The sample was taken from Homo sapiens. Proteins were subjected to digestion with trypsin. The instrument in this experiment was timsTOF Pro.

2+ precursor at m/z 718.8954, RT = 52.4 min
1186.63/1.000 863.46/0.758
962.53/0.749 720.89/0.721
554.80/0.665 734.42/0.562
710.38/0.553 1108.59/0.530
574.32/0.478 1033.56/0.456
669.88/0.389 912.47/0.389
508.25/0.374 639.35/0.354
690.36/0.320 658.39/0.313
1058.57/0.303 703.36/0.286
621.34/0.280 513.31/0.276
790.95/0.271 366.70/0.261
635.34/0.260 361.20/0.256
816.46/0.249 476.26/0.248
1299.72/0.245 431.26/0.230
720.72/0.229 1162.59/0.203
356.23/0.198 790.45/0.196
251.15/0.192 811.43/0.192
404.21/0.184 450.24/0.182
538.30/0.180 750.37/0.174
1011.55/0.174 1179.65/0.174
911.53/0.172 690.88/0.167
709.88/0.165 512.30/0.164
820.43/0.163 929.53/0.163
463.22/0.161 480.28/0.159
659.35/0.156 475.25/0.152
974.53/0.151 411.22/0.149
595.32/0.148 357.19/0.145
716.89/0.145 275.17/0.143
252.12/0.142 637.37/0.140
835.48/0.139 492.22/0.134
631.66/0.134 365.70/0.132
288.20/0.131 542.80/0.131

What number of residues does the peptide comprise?
It contains 12 residues.

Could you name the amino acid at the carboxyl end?
Residue: lysine (K).

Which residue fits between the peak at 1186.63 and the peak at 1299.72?
Observed 113.09, residue mass 113.08, matched to leucine or isoleucine (L/I).

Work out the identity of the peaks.
- 275.17: y2 +QK
- 404.21: y3 +E
- 475.25: y4 +A
- 574.32: y5 +V
- 703.36: y6 +E
- 816.46: y7 +L
- 929.53: y8 +L
- 1058.57: y9 +E
- 1186.63: y10 +Q
- 1299.72: y11 +L
- 251.15: b2 +HL
- 508.25: b4 +QE
- 621.34: b5 +L
- 734.42: b6 +L
- 863.46: b7 +E
- 962.53: b8 +V
- 1033.56: b9 +A
- 1162.59: b10 +E
- 911.53: y8-H2O
- 361.20: b3-H2O
- 709.88: p-H2O(2+)
- 710.38: p-NH3(2+)

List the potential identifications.
HLQELLEVAEQK
Probability: 0.99